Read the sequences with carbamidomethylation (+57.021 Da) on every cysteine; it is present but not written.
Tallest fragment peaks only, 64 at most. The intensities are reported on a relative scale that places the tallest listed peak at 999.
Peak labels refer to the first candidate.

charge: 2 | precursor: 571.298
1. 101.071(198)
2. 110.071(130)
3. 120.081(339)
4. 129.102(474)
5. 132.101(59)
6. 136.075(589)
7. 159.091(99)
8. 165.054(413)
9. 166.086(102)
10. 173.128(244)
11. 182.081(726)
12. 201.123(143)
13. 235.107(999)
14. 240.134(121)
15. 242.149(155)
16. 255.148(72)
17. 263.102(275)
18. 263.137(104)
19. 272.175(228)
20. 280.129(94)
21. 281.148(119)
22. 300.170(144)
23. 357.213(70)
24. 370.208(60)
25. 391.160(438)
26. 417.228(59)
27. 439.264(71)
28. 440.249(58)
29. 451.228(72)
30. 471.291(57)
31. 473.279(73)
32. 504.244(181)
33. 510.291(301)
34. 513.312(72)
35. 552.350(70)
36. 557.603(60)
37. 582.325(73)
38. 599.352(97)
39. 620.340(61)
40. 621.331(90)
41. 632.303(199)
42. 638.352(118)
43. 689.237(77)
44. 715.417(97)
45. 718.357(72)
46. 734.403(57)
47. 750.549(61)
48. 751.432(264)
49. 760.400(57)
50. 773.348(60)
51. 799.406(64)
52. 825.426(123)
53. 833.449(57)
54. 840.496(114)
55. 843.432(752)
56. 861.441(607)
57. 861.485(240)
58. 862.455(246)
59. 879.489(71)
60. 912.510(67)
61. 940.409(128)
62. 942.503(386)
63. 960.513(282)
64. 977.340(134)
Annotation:
ion	m/z
a2	235.107
b7-H2O	843.432
y1	182.081
b7	861.441
immonium Y	136.075
b3	391.160
b8-H2O	942.503
immonium F	120.081
y4	510.291
b8	960.513
b2	263.102
y6	751.432
TV-CO internal	173.128
y7-H2O	861.485
b5	632.303
immonium Q	101.071
b4	504.244
QL internal	242.149
TV internal	201.123
y2	281.148
y5	638.352
y2-H2O	263.137
y7	879.489
y5-H2O	620.340
QLQ internal	370.208
y7++	440.249
y6-NH3	734.403
a7	833.449
LQKT internal	471.291
b6	760.400
Assignment: DFQLQKTVY, probability 99%
Mods: none | Elemental formula: C53H80N12O16 | Backbone bonds with an ion: 7 of 8 | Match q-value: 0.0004 | From protein: Shugoshin 2 (SGO2, Q562F6) | Observed mass: 1140.581 Da

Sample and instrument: Peptides analyzed as is, no protease digest. The peptides were measured on Orbitrap Fusion Lumos.